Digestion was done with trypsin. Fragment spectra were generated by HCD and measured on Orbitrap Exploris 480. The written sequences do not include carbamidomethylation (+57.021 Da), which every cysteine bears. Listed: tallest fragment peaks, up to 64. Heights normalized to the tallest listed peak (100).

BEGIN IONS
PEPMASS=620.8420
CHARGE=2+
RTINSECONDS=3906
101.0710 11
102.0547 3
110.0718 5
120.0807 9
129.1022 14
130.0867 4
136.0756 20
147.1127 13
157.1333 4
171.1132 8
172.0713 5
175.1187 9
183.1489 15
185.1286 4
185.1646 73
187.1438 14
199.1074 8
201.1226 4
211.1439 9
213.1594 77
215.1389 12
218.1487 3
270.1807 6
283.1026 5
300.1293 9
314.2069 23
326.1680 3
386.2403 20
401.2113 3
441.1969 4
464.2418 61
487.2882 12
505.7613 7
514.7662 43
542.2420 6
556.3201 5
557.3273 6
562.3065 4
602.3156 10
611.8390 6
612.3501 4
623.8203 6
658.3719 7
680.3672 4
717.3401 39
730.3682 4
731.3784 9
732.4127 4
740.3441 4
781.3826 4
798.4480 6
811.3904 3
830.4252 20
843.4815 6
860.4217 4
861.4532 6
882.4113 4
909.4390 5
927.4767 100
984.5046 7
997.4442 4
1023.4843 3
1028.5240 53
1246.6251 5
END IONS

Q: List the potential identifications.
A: VITPIDDTPAAK
How sure: almost certain, 99%

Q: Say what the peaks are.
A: 927.4767 = y9; 213.1594 = b2; 185.1646 = a2; 464.2418 = y9++; 1028.5240 = y10; 514.7662 = y10++; 717.3401 = y7; 314.2069 = b3; 830.4252 = y8; 386.2403 = y4; 183.1489 = int(PI-CO); 129.1022 = y1-H2O; 187.1438 = int(IT-CO); 147.1127 = y1; 215.1389 = int(IT); 487.2882 = y5; 602.3156 = y6; 211.1439 = int(PI); 171.1132 = int(TP-CO); 199.1074 = int(TP); 505.7613 = y10-H2O++; 611.8390 = precursor-H2O++; 542.2420 = int(PIDDT); 130.0867 = y1-NH3; 562.3065 = y11-H2O++; 201.1226 = y2-NH3; 441.1969 = int(PIDD); 218.1487 = y2; 326.1680 = int(PID)

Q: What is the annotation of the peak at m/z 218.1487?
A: Ion: y2. m/z: 218.1487. Corresponds to the last 2 residues (AK), charge 1+.

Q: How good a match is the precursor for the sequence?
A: Error in ppm: -1.3 (calculated m/z 620.8428).

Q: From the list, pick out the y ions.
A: y1, y2, y4, y5, y6, y7, y8, y9 and y10.